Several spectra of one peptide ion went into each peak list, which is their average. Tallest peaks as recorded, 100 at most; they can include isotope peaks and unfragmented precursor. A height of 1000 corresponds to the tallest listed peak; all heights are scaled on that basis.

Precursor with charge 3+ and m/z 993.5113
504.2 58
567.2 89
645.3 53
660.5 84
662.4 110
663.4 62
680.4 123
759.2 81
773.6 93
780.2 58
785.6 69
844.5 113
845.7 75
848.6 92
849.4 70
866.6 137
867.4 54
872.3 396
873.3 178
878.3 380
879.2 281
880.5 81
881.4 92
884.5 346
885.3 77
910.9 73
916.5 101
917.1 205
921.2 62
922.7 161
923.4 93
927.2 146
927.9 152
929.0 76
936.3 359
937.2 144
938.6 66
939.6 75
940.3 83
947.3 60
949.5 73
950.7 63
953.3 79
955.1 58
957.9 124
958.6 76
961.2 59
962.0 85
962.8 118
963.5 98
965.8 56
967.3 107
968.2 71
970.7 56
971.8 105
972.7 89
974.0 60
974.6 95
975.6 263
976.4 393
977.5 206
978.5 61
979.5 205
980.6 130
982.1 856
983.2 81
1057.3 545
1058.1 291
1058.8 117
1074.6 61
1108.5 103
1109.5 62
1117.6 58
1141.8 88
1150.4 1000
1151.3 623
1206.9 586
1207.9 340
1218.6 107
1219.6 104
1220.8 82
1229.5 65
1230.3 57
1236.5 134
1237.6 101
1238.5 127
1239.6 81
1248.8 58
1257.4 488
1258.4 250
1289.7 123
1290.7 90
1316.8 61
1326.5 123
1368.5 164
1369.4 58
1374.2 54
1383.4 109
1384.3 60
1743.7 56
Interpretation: NVDHTLWLEQPENIATC(cam)IALRPYPK
Certainty: very high
Calculated monoisotopic mass: 2977.5120 Da
Matched intensity: 43%
Backbone bonds with an ion: 18 of 24
Order not fixed by the main ion series: N1-V2, P11-E12, N13-I14, C17-I18, P22-Y23, P24-K25
Fragment ions: {"1150.4": "y19++", "1206.9": "y20++", "1057.3": "y18++", "1257.4": "y21++", "872.3": "y15++", "936.3": "y16++", "884.5": "y22+++", "979.5": "b8", "1368.5": "b23++", "922.7": "b16-H2O++ or y23+++", "866.6": "b7", "1236.5": "b10", "980.6": "b8 isotope", "1238.5": "b21++", "680.4": "b6", "1289.7": "y11", "844.5": "y7", "662.4": "b6-H2O", "1383.4": "y23++", "1218.6": "y10 or b10-H2O", "1108.5": "b9", "1237.6": "b10 isotope", "773.6": "y6", "881.4": "b15++", "1290.7": "y11 isotope", "567.2": "b5", "660.5": "y5", "759.2": "y13++", "939.6": "y8-H2O", "1109.5": "b9 isotope", "1117.6": "y9", "504.2": "y4", "867.4": "b7 isotope", "1374.2": "y23-H2O++"}

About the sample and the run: The sample was obtained from Rattus norvegicus. Fragmentation was done with CID. Fragments were measured at unit resolution, so match them within 0.5 m/z.